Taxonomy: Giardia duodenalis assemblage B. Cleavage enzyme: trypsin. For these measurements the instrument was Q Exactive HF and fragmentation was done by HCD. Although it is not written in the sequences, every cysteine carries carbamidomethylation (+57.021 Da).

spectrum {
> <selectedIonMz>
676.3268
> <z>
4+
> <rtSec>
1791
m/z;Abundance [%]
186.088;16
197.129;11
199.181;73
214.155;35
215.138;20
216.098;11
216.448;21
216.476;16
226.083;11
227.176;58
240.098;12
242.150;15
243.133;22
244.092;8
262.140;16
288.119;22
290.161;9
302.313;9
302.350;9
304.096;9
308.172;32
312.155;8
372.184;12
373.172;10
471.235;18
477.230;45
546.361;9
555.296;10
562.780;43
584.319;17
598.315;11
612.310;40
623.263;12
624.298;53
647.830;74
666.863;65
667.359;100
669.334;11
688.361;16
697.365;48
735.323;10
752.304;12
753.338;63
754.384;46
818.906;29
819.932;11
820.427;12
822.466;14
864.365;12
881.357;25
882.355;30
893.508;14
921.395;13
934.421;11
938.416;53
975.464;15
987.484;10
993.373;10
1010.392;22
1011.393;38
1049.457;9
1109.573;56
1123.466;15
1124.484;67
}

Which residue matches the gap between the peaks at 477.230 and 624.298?
Between the peaks lies a gap of 147.068, matching phenylalanine (F), for which the residue mass is 147.068.

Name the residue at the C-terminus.
Lysine, K.

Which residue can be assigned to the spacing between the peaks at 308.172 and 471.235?
It works out to 163.063, which fits tyrosine (Y) (residue mass 163.063).

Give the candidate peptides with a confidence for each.
GLHYLSTTNHVAVNEQGQEFSQDK (near certain)

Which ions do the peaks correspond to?
262.140 y2, 477.230 y4, 624.298 y5, 753.338 y6, 938.416 y8, 308.172 b3, 471.235 b4, 584.319 b5, 987.484 b9, 562.780 b10²⁺, 612.310 b11²⁺, 647.830 b12²⁺, 697.365 b13²⁺, 754.384 b14²⁺, 818.906 b15²⁺, 975.464 b18²⁺, 372.184 y3-H2O, 373.172 y3-NH3, 735.323 y6-H2O, 864.365 y7-NH3, 921.395 y8-NH3, 1049.457 y9-NH3, 290.161 b3-H2O, 688.361 b13-H2O²⁺, 186.088 internal QG, 216.098 internal TN, 226.083 internal NE-H2O, 244.092 internal NE

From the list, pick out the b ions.
b3, b4, b5, b9, b10, b11, b12, b13, b14, b15 and b18.

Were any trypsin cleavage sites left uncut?
No missed sites.